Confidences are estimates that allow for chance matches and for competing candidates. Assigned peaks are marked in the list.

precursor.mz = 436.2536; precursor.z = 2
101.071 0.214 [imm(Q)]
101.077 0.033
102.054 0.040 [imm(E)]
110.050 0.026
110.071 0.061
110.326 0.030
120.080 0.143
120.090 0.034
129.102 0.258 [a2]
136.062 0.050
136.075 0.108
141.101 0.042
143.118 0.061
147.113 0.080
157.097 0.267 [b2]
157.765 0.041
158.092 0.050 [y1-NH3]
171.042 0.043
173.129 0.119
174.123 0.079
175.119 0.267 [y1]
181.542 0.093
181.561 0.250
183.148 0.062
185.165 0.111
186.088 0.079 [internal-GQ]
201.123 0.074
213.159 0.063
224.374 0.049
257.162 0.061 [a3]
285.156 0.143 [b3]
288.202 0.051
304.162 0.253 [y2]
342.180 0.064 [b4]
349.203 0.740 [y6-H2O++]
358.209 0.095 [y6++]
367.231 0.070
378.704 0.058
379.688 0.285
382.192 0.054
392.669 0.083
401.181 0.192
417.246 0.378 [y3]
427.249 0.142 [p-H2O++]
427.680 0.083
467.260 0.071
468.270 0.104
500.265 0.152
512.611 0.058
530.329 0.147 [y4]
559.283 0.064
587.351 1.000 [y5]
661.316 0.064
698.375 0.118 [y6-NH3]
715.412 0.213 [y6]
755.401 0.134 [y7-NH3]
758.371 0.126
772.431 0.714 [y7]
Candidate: VGQGLIER
Confidence in the match: 99%
Modifications: none | Monoisotopic mass: 870.4923 Da | Mass error: +0.4 ppm | Cleavages seen: 7 of 7 | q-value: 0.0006 | Taxon: Mus musculus | Order not shown by the fragments: none

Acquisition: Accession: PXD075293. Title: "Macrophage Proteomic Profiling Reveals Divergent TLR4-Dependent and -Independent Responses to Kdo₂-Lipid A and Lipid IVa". Sample: Mus musculus. The sample: strain: immortalized bone-marrow-derived macrophages (iBMDM); material: cells; genotype: wild type; treatment: Pam3CSK4 priming then transfected Kdo2-lipid A (double stimulation); time: 6 h priming then 24 h transfection. Proteins were subjected to digestion with trypsin. The fragmentation method was HCD, and the measurements were made on LTQ Orbitrap Elite.